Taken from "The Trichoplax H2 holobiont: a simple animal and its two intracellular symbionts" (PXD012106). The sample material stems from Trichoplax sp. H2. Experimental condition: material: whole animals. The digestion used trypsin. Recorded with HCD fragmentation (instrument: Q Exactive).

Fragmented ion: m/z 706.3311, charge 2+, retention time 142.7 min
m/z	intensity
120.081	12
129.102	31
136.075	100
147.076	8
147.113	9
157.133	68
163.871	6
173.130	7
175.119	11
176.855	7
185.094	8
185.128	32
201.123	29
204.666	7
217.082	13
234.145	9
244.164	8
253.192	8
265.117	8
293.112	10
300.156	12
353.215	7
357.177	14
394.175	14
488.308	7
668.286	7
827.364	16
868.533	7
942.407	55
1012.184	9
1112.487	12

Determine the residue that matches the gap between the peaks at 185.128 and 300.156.
The match is aspartate (D): gap 115.028, residue mass 115.027.

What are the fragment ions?
mz,ion
147.113,y(1) +K
234.145,y(2) +S
394.175,y(3) +C(+57.02)
827.364,y(7)
942.407,y(8) +D
185.128,b(2) +AL
300.156,b(3) +D
357.177,b(4) +G
129.102,y(1)-H2O
157.133,a(2)
136.075,imm(Y)

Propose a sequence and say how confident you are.
ALDGIDGNVYC(+57.02)SK (confident, 99%)